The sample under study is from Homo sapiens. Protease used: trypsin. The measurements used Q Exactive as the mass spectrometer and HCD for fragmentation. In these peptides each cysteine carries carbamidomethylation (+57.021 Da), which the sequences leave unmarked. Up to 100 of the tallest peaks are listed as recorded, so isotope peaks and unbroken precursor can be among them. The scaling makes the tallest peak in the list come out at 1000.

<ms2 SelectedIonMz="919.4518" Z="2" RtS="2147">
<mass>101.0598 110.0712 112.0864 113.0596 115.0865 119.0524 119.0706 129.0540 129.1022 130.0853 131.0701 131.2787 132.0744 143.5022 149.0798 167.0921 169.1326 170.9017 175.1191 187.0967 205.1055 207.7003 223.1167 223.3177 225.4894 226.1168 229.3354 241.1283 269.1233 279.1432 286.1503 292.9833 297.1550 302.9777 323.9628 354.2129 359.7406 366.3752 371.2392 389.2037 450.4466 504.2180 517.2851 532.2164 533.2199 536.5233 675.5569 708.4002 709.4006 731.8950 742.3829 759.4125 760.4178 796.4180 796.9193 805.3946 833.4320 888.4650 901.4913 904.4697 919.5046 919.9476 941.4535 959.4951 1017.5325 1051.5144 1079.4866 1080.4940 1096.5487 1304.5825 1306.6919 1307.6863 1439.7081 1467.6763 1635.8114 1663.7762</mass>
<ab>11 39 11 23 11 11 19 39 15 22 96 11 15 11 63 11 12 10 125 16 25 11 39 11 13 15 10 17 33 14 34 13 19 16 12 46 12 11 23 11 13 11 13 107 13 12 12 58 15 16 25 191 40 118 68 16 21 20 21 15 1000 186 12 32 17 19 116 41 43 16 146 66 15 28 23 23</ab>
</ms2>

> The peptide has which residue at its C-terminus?
Arginine, R.

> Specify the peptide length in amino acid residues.
It contains 15 residues.

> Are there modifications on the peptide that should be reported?
No modifications to list.

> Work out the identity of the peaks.
175.1191 = y(1) +R, 371.2392 = y(3) +PV, 759.4125 = y(6) +PQY, 888.4650 = y(7) +E, 959.4951 = y(8) +A, 1096.5487 = y(9) +H, 1306.6919 = y(11) +PI, 731.8950 = y(12)++ +R, 796.4180 = y(13)++ +E, 532.2164 = b(4), 1079.4866 = b(9), 1304.5825 = b(11) +PQ, 1467.6763 = b(12) +Y, 1663.7762 = b(14) +PV, 354.2129 = y(3)-NH3, 517.2851 = y(4)-NH3, 742.3829 = y(6)-NH3, 504.2180 = a(4), 226.1168 = PQ internal, 286.1503 = ER internal, 110.0712 = imm(H), 112.0864 = imm(R-NH3), 533.2199 = b(4) M+1, 760.4178 = y(6) M+1, 796.9193 = y(13)++ M+1, 1080.4940 = b(9) M+1, 1307.6863 = y(11) M+1

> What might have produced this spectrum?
{"MDERPIHAEPQYPVR": "99%"}

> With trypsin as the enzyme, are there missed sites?
No missed sites.